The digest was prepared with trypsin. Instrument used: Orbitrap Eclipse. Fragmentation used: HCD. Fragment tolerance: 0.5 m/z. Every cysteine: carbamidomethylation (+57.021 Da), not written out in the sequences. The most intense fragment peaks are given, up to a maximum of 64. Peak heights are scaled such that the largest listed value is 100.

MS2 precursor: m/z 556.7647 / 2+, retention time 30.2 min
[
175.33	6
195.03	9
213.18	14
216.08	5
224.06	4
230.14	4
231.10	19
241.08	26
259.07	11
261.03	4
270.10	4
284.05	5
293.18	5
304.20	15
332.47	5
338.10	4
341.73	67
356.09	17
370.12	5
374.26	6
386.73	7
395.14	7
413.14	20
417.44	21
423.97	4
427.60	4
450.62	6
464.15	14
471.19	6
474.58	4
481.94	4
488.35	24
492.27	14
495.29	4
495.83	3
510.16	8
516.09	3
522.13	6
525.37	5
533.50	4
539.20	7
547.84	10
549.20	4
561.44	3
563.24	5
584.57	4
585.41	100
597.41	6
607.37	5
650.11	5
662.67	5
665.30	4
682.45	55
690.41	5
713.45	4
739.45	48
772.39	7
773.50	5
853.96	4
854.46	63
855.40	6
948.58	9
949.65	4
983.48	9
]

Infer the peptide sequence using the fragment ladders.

Taking the precursor at m/z 556.7647 with its charge of 2+, we get a neutral mass of 1111.515 Da.

y series read C-terminus first; origin at water plus a proton (19.018):
y2 304.20: +285.18 = a mass that would fit E + R, or V + W
y3 417.44: +113.24 = L/I
y4 488.35: +70.91 = A
y5 585.41: +97.06 = P
y6 682.45: +97.04 = P
y7 739.45: +57.00 = G
y8 854.46: +115.01 = D
y9 983.48: +129.02 = E
Gap from the last y ion to MH+: 129.04 = E

b series, N-terminal residue first, counted from a proton (1.007):
b2 259.07: +258.06 = tentatively E + E
b3 374.26: +115.19 = D

That gives EEDGPPAL{285.18}; these steps do not settle the rest. Read L as L or I.

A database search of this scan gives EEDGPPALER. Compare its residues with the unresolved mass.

The gap of 285.18 is ER, calculated 285.144.
Calculated mass 1111.515 Da; observed 1111.515 Da.

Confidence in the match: 99%
Peak identities: 304.20 (y2), 417.44 (y3), 488.35 (y4), 585.41 (y5), 293.18 (y5++), 682.45 (y6), 341.73 (y6++), 739.45 (y7), 854.46 (y8), 983.48 (y9), 492.27 (y9++), 259.07 (b2), 374.26 (b3), 241.08 (b2-H2O), 356.09 (b3-H2O), 413.14 (b4-H2O), 510.16 (b5-H2O), 607.37 (b6-H2O), 231.10 (a2), 547.84 (precursor-H2O++), 855.40 (y8 isotope)